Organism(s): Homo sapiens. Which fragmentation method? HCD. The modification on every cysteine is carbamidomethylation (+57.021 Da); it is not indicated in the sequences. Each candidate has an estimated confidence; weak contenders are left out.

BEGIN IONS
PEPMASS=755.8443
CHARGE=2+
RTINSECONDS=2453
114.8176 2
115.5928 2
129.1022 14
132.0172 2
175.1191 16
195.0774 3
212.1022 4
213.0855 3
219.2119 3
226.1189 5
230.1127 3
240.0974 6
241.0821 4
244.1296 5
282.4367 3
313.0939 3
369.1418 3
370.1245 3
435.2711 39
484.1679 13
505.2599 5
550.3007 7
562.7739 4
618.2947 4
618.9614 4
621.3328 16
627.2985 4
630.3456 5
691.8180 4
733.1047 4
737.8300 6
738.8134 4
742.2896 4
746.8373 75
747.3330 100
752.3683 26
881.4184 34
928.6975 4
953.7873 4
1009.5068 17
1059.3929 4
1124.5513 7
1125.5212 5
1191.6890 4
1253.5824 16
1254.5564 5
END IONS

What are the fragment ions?
175.12 = y1, 230.11 = a2, 240.10 = b2-H2O, 241.08 = b2-NH3, 244.13 = internal DK, 369.14 = b3-H2O, 370.12 = b3-NH3, 435.27 = y3, 484.17 = b4-H2O, 505.26 = y8 2+, 550.30 = y4, 562.77 = y9 2+, 618.29 = y10-H2O 2+, 621.33 = y5, 627.30 = y10 2+, 691.82 = y11 2+, 742.29 = b6-NH3, 746.84 = parent-H2O 2+, 747.33 = parent-NH3 2+, 752.37 = y6, 881.42 = y7, 1009.51 = y8, 1059.39 = b9-NH3, 1124.55 = y9, 1253.58 = y10

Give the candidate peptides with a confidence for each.
QEEDKEMADFLR
Confidence: high
Competing matches: none in contention

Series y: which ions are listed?
y1, y3, y4, y5, y6, y7, y8, y9, y10 and y11.

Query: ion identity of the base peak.
Identity of m/z 747.3330: parent-NH3 2+ - the whole peptide after loss of ammonia.